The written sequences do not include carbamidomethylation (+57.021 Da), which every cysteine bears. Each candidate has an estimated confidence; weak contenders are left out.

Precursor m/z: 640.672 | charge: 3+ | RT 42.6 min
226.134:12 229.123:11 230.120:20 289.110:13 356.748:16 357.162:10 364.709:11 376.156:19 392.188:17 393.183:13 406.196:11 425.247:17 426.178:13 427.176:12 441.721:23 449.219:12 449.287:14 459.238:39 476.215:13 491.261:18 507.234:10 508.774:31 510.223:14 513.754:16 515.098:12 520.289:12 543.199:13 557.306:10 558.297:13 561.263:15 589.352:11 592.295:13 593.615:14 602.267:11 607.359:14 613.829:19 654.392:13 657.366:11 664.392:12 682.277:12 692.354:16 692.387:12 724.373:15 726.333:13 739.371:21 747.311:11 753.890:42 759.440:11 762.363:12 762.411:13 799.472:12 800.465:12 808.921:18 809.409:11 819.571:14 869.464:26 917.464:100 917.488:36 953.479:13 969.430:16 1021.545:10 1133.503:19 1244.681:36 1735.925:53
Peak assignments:
mz,ion
917.464,y7
753.890,y12^2
459.238,y7^2
508.774,y8^2
613.829,y10-H2O^2
808.921,b14^2
692.354,y5
558.297,y9^2
809.409,y13-NH3^2
Rank 1: AITQYVEVVPQMEKER
Certainty: good, 90%
PTMs: none
Theoretical neutral mass: 1918.9822 Da
Explained intensity: 26%
Measured neutral mass: 1918.994 Da
Order not fixed by the main ion series: A1-Q4, Y5-E7, P10-Q11, M12-K14, E15-R16

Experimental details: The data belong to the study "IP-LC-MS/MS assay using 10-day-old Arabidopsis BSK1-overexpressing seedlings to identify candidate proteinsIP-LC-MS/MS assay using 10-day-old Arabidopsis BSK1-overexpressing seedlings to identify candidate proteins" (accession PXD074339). Organism: Arabidopsis thaliana. Conditions of this sample: material: seedlings; time: 10 days; extract: anti-GFP immunoprecipitation. For digestion, trypsin was used. Acquisition details: instrument timsTOF Pro, fragmentation CID.